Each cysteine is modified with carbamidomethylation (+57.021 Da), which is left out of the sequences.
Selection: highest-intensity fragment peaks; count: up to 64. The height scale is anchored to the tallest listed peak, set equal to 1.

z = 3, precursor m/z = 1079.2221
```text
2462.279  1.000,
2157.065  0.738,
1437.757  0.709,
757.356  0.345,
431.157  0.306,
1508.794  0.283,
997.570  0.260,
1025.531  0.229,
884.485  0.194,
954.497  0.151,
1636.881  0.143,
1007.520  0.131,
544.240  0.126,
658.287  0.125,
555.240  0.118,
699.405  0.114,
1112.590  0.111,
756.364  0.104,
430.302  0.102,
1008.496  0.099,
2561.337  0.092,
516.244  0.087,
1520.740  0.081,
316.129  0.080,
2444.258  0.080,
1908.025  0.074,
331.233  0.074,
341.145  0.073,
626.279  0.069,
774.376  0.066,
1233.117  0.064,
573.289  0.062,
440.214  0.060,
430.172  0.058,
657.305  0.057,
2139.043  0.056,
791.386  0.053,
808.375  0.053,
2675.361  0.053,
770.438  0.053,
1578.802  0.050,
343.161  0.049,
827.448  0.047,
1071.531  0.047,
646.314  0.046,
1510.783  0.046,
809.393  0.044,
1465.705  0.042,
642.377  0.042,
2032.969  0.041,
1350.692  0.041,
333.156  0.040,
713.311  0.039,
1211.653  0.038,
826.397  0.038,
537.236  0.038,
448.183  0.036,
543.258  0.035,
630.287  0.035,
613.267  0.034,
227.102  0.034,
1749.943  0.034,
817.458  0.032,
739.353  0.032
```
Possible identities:
1. QGFDLNVPGGEVDASLKAPEVDIGGAGPDVALK, firm
Mods: none
Molecular formula: C142H227N37O49
Matched intensity: 68%
Bonds covered: 20 of 32
Ion assignments:
  227.102 internal PE
  316.129 b3-NH3+
  331.233 y3+
  333.156 b3+
  341.145 internal PGGE
  343.161 internal DLN
  430.172 b4-H2O+
  430.302 y4+
  431.157 b4-NH3+
  440.214 internal PGGEV
  448.183 b4+
  543.258 b5-H2O+
  544.240 b5-NH3+
  555.240 internal PGGEVD
  642.377 y6+
  657.305 b6-H2O+
  658.287 b6-NH3+
  699.405 y7+
  756.364 b7-H2O+
  757.356 b7-NH3+
  770.438 y8+
  774.376 b7+
  827.448 y9+
  884.485 y10+
  997.570 y11+
  1112.590 y12+
  1211.653 y13+
  1437.757 y15+
  1508.794 y16+
  1636.881 y17+
  1749.943 y18+
  1908.025 y20+
  2444.258 y26-H2O+
  2462.279 y26+
  2561.337 y27+
  2675.361 y28+

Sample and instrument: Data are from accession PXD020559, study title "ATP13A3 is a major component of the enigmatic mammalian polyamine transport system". The specimen is from Cricetulus griseus. Recorded for this sample: strain: CHO cells; material: cells; extract: membrane fraction. Cleavage enzyme: trypsin. MS used: Q Exactive HF. Note that fragments of known charge are reported as if singly charged.